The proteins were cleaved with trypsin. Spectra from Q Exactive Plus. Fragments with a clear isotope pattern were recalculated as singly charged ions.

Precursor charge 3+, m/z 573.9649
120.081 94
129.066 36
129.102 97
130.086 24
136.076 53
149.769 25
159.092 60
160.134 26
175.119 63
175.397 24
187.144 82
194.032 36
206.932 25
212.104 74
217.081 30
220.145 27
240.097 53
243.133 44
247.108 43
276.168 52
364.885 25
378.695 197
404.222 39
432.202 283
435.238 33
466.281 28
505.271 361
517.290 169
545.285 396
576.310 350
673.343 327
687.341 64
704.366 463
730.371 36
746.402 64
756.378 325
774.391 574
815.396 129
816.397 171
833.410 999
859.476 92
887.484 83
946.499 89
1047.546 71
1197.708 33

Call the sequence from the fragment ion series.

With a charge of 3+, the precursor at m/z 573.9649 amounts to 1718.873 Da as a neutral molecule.

y series, reading in from the C-terminus, initial value water plus a proton (19.018):
y1 175.119: +156.101 = R
y2 276.168: +101.049 = T
y3 404.222: +128.054 = Q
y4 505.271: +101.049 = T
y5 576.310: +71.039 = A
y6 704.366: +128.056 = Q
y7 833.410: +129.044 = E
y8 946.499: +113.089 = L/I
y9 1047.546: +101.047 = T
From the final y ion to the full peptide (MH+): 672.33 = a gap that this step does not resolve

b ions in order from the N-terminus, measured from a proton (1.007):
b? 432.202: +431.195 = a gap that this step does not resolve
b? 545.285: +113.083 = L/I
b? 673.343: +128.058 = Q
b? 774.391: +101.048 = T
b? 887.484: +113.093 = L/I

Together the steps give (431.195 Da)LQTLEQATQTR, with each open stretch written as its mass. Mass does not tell L from I, so L stands for either.

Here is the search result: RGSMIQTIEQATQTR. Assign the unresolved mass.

431.195 = RGSM (calculated 431.195)
Its calculated mass is 1718.873 Da, and the precursor gives 1718.873.

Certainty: very strong, 99%
Peak labels: 175.119 -> y1+, 243.133 -> int IE, 276.168 -> y2+, 378.695 -> b7-H2O++, 404.222 -> y3+, 432.202 -> b4+, 435.238 -> b8-H2O++, 505.271 -> y4+, 517.290 -> a5+, 545.285 -> b5+, 576.310 -> y5+, 673.343 -> b6+, 687.341 -> y6-NH3+, 704.366 -> y6+, 756.378 -> b7-H2O+, 774.391 -> b7+, 815.396 -> y7-H2O+, 816.397 -> y7-NH3+, 833.410 -> y7+, 859.476 -> a8+, 887.484 -> b8+, 946.499 -> y8+, 1047.546 -> y9+